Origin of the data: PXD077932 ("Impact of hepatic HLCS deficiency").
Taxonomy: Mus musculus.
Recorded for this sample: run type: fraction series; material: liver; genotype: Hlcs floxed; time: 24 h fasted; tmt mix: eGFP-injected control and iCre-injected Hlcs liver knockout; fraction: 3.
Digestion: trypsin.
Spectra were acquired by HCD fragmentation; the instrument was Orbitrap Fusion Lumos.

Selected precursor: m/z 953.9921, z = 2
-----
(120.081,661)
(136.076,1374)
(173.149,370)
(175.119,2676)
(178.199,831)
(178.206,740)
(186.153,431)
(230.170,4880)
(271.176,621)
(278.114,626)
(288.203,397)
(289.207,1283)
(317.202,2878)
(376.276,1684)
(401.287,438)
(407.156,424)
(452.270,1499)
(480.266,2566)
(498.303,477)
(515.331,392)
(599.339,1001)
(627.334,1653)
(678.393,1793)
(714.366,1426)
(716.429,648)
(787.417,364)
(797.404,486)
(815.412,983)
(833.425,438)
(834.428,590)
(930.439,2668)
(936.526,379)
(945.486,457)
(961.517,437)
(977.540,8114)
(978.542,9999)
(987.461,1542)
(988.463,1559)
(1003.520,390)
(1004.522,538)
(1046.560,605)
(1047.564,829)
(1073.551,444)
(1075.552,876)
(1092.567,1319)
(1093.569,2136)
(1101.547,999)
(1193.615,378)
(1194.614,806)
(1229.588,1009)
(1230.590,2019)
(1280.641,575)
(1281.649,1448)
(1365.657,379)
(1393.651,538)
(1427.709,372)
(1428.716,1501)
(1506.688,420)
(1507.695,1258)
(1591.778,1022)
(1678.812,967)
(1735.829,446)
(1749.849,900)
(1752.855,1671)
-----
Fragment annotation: y1 +R = 175.119 | y2 +I = 288.203 | y3 +I = 401.287 | y4 +N = 515.331 | y5 +Y = 678.393 | y8 +GIE = 977.540 | y9 +N[+0.9840] = 1092.567 | y10 +T = 1193.615 | y11 +S = 1280.641 | y12 +F = 1427.709 | b1 +[+229.1629]-S = 317.202 | b2 +Y = 480.266 | b3 +F = 627.334 | b4 +S = 714.366 | b5 +T = 815.412 | b6 +N[+0.9840] = 930.439 | b7 +G = 987.461 | b9 +IE = 1229.588 | b11 +YN = 1506.688 | y2-NH3 = 271.176 | y4-NH3 = 498.303 | b5-H2O = 797.404 | a1 = 289.207 | a2 = 452.270 | a3 = 599.339 | a5 = 787.417 | YN internal = 278.114 | EYN internal = 407.156 | imm(F) = 120.081 | imm(Y) = 136.076 | tag ion = 230.170 | y8 iso1 = 978.542 | b7 iso1 = 988.463
Match: [+229.1629]-SYFSTN[+0.9840]GIEYNIIR, 99%
Mods: a TMT 6/10/11-plex tag on the N-terminus and deamidation on N6; Theoretical neutral mass: 1905.9675 Da; Precursor mass error: +1.1 ppm; Matched intensity: 68%; Bonds covered: 12 of 13; Protein: Lysosomal acid glucosylceramidase (Gba1, P17439); Position in protein: 126-139; Organism: Mus musculus; Neutral mass: 1905.970 Da